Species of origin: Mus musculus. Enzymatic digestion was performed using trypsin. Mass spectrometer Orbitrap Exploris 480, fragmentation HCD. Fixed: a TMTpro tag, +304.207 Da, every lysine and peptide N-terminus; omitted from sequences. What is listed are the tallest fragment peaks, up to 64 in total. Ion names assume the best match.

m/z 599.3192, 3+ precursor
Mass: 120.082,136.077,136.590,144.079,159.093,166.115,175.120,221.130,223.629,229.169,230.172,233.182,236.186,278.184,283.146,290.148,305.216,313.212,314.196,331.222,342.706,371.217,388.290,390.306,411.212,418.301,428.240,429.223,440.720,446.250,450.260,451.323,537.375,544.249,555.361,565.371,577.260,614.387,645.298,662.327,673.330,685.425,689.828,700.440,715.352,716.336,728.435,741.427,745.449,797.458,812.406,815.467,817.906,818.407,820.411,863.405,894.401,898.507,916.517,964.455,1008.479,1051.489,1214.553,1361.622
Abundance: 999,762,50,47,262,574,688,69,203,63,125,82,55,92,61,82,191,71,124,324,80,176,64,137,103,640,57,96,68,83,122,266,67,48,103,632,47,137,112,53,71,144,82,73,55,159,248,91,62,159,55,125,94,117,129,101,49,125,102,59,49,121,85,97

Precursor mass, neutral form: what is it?
In daltons, 1794.936, from (m/z − 1.00728) × 3.

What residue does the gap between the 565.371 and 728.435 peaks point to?
A residue mass of 163.063, that of tyrosine (Y), matches the observed gap of 163.064.

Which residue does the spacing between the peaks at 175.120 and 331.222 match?
The separation is 156.102, consistent with arginine (R) at residue mass 156.101.

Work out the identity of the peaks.
175.12 -> y1 +R; 331.22 -> y2 +R; 166.12 -> y2^2+; 446.25 -> y3 +D; 223.63 -> y3^2+; 662.33 -> y5 +TD; 440.72 -> y7^2+ +FA; 689.83 -> y11^2+; 418.30 -> b1 +L; 565.37 -> b2 +F; 728.44 -> b3 +Y; 815.47 -> b4 +S; 916.52 -> b5 +T; 313.21 -> y2-H2O; 314.20 -> y2-NH3; 428.24 -> y3-H2O; 429.22 -> y3-NH3; 544.25 -> y4-NH3; 645.30 -> y5-NH3; 715.35 -> y6-H2O; 716.34 -> y6-NH3; 863.41 -> y7-NH3; 964.46 -> y8-NH3; 1051.49 -> y9-NH3; 1214.55 -> y10-NH3; 1361.62 -> y11-NH3; 797.46 -> b4-H2O; 898.51 -> b5-H2O; 390.31 -> a1; 537.38 -> a2; 700.44 -> a3; 120.08 -> imm(F); 136.08 -> imm(Y); 305.22 -> tag ion

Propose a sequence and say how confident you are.
LFYSTFATDDRR - 0.99

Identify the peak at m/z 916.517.
m/z 916.517 is labelled b5, which refers to the first 5 residues (LFYST), charge 1+.

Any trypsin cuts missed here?
Missed cleavage count: 1; located after R11.

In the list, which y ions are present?
y1, y2, y3, y5, y7 and y11.

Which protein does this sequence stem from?
Enoyl-CoA hydratase, mitochondrial (Echs1, Q8BH95), residues 262 to 273.